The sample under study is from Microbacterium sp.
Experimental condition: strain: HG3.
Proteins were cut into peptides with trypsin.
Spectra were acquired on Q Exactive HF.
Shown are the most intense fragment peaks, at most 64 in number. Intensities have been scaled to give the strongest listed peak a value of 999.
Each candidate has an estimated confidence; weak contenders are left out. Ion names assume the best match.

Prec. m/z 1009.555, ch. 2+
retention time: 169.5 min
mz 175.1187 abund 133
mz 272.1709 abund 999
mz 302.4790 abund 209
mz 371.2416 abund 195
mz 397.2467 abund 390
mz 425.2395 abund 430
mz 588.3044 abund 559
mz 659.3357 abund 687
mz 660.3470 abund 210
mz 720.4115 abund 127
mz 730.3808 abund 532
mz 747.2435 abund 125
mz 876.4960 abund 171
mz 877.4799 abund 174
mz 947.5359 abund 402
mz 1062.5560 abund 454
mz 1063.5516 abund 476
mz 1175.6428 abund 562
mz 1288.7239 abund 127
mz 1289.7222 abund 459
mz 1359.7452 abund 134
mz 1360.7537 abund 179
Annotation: y2 (272.1709), b6 (659.3357), y11 (1175.6428), b5 (588.3044), b7 (730.3808), y10 iso1 (1063.5516), y10 (1062.5560), b4 (425.2395), y9 (947.5359), a4 (397.2467), y3 (371.2416), y13 iso1 (1360.7537), y8 (876.4960), y13 (1359.7452), y1 (175.1187), y12 (1288.7239), y6 (720.4115)
Proposed sequence: [Gln->pyro-Glu]-QLSLYAALIDAGVTTFVPR [confident]
Elemental formula: C94H148N22O27 | Theoretical neutral mass: 2017.0884 Da | Explained intensity: 85% | Bond coverage: 12 of 18 | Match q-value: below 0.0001 | Observed mass: 2017.095 Da